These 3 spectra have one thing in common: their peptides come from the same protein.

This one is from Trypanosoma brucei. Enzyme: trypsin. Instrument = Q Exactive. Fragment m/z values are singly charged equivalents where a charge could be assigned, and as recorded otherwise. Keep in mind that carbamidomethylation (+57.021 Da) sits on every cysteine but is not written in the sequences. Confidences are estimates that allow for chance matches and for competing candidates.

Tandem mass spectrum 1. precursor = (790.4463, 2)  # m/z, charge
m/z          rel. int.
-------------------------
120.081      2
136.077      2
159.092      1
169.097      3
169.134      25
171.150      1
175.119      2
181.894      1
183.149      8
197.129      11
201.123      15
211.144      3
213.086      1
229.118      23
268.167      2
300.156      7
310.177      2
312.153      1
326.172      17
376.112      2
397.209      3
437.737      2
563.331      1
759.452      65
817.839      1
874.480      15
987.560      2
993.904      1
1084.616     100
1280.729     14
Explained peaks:
y1+ +R: 175.119
y5+: 563.331
y7+ +PV: 759.452
y8+ +D: 874.480
y9+ +L: 987.560
y10+ +P: 1084.616
y12+ +PV: 1280.729
b2+ +DL: 229.118
b3+ +A: 300.156
b4+ +P: 397.209
a2+: 201.123
internal AP: 169.097
internal PV-CO: 169.134
internal PL-CO: 183.149
internal PV: 197.129
internal PL: 211.144
internal DP: 213.086
internal APV: 268.167
internal DPV: 312.153
internal PLD: 326.172
F immonium: 120.081
Best candidate: DLAPVPLDPVFGLAR [very strong]

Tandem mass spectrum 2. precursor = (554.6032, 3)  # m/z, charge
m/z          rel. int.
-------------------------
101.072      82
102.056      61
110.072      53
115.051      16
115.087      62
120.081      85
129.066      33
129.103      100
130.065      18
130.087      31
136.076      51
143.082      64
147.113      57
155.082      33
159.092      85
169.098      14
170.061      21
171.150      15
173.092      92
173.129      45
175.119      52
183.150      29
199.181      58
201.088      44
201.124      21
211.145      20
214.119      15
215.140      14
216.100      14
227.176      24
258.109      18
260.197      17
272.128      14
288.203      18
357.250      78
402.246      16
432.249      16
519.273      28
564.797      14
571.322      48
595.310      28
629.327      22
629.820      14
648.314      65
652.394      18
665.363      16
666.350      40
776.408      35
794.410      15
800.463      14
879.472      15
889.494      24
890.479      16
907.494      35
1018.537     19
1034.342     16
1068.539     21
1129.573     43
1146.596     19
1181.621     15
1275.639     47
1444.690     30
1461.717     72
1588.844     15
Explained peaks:
y1+ +R: 175.119
y4+ +MVN: 519.273
y5+ +E: 648.314
y6+ +K: 776.408
y7+ +L: 889.494
y8+ +E: 1018.537
y9+ +Q: 1146.596
y10+ +E: 1275.639
y11+ +W: 1461.717
b2+ +AE: 201.088
y9-NH3+: 1129.573
y9-H2O++: 564.797
y11-NH3+: 1444.690
a2+: 173.092
Q immonium: 101.072
E immonium: 102.056
W immonium: 159.092
Best candidate: AEWEQELKEMVNR [very strong]

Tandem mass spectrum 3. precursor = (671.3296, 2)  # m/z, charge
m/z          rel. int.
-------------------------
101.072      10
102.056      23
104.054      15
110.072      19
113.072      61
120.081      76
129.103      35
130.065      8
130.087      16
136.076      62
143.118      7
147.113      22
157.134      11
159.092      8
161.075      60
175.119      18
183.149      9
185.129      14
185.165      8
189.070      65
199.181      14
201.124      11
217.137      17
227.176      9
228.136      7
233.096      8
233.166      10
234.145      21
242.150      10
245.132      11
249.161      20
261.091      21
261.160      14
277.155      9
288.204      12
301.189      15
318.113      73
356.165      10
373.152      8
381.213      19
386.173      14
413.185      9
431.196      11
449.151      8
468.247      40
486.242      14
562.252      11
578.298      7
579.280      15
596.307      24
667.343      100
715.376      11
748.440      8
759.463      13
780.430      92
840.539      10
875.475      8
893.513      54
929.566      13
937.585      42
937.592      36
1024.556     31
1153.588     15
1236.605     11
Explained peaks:
y1+ +K: 147.113
y2+ +S: 234.145
y3+ +F: 381.213
y4+ +S: 468.247
y5+ +Q: 596.307
y6+ +A: 667.343
y7+ +L: 780.430
y8+ +L: 893.513
y9+ +M: 1024.556
y10+ +E: 1153.588
b2+ +GM: 189.070
b3+ +E: 318.113
b4+ +M: 449.151
y1-H2O+: 129.103
y1-NH3+: 130.087
y5-H2O+: 578.298
y5-NH3+: 579.280
a2+: 161.075
internal LA-CO: 157.134
internal LA: 185.129
internal LL-CO: 199.181
internal ML-CO: 217.137
internal LL: 227.176
internal ME-CO: 233.096
internal ML: 245.132
internal ME: 261.091
Q immonium: 101.072
E immonium: 102.056
M immonium: 104.054
F immonium: 120.081
Best candidate: GMEMLLAQSFSK [very strong]

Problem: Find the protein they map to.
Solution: Aspartate aminotransferase (Tb10.70.3710, Q38BN3).

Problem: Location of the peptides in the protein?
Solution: DLAPVPLDPVFGLAR (7-21), GMEMLLAQSFSK (237-248), AEWEQELKEMVNR (307-319).

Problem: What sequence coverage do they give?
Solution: Coverage 10% (40/403 residues).